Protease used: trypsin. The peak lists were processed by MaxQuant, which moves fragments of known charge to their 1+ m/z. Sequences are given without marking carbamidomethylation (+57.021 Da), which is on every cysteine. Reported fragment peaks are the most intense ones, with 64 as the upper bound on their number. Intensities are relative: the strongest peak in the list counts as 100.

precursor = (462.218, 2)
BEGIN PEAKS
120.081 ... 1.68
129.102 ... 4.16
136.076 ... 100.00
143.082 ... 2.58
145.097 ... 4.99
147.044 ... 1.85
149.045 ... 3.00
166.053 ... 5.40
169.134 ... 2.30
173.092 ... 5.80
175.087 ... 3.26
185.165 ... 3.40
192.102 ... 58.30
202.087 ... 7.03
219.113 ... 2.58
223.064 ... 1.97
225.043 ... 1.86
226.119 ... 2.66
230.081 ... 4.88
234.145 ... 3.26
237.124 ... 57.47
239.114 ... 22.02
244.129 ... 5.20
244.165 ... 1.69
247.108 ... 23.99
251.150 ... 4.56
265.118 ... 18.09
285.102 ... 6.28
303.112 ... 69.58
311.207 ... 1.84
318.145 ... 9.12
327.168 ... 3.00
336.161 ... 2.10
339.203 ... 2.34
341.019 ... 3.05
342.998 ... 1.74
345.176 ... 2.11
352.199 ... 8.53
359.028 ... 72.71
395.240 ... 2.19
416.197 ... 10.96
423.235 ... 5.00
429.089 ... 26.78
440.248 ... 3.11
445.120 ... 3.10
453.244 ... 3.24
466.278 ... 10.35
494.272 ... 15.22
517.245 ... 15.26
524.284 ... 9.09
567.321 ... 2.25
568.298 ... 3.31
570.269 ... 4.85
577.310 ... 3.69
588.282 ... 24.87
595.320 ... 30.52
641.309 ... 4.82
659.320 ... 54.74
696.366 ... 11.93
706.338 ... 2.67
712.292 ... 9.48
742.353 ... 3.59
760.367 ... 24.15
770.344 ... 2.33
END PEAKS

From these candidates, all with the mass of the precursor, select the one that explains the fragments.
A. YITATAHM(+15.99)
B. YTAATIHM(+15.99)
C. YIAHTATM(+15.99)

Select B (YTAATIHM(+15.99)).

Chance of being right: 0.99
Assignments: imm(Y) at 136.08, int. AA at 143.08, int. TA-28 at 145.10, y1 at 166.05, int. TA at 173.09, int. TAA-18 at 226.12, a2 at 237.12, y2-64 at 239.11, int. TAA at 244.13, b2-18 at 247.11, int. IH at 251.15, b2 at 265.12, y2-18 at 285.10, y2 at 303.11, b3-18 at 318.15, int. TAAT at 345.18, y3-64 at 352.20, y3 at 416.20, int. ATIH at 423.24, y4-64 at 453.24, y4 at 517.25, y5-64 at 524.28, y5-18 at 570.27, y5 at 588.28, y6-64 at 595.32, y6-18 at 641.31, y6 at 659.32, y7-64 at 696.37, y7-18 at 742.35, y7 at 760.37